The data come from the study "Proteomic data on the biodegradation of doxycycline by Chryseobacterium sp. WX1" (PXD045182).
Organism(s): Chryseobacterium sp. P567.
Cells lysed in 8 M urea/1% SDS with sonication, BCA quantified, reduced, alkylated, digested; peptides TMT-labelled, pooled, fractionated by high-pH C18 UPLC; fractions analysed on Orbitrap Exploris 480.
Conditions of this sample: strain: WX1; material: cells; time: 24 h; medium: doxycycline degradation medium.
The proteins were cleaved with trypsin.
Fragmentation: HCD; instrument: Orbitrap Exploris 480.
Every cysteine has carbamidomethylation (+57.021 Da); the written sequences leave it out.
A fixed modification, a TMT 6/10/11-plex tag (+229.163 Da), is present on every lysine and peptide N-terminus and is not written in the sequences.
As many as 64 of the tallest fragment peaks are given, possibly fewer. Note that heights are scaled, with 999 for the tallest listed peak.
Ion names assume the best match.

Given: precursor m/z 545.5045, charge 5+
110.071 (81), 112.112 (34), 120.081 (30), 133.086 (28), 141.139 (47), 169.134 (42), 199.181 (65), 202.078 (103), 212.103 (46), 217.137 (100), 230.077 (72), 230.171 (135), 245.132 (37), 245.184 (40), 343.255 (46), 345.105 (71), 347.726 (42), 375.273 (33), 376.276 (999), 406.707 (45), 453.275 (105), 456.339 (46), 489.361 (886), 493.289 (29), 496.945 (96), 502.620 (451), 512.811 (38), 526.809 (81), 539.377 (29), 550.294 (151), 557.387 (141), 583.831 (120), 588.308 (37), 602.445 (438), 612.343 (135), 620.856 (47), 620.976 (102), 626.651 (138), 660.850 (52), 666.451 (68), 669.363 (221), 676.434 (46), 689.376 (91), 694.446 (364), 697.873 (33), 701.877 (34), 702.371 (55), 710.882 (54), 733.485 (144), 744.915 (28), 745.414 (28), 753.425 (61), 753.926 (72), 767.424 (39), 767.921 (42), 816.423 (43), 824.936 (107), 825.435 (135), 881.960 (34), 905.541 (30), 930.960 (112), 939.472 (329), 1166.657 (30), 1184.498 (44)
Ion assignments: 376.28 y(1) +K | 489.36 y(2) +I | 245.18 y(2)++ | 602.45 y(3) +L | 733.49 y(4) +M | 343.26 b(1) +I | 456.34 b(2) +I | 557.39 b(3) +T | 694.45 b(4) +H | 347.73 b(4)++ | 905.54 b(6) +PN | 453.28 b(6)++ | 526.81 b(7)++ +F | 1166.66 b(8) +N | 583.83 b(8)++ | 612.34 b(9)++ +G | 669.36 b(10)++ +N | 710.88 b(11)++ +T[Dehydrated] | 767.42 b(12)++ +L | 824.94 b(13)++ +D | 881.96 b(14)++ +N | 939.47 b(15)++ +D | 539.38 b(3)-H2O | 676.43 b(4)-H2O | 660.85 b(10)-NH3++ | 701.88 b(11)-H2O++ | 702.37 b(11)-NH3++ | 816.42 b(13)-NH3++ | 930.96 b(15)-NH3++ | 666.45 a(4) | 212.10 internal PN | 217.14 internal IM-CO | 230.08 internal DN | 245.13 internal IM | 345.11 internal DND | 110.07 imm H | 120.08 imm F | 230.17 whole tag | 767.92 b(12)++ isotope | 825.44 b(13)++ isotope
Ranked matches: {"IITHPNFNGNT[Dehydrated]LDNDIMLIK": "strong"}
Formula: C117[13C]8H201N29[15N]2O34S; Precursor error: -0.8 ppm; Intensity explained: 75%; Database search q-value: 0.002; Protein: Trypsin (P00761)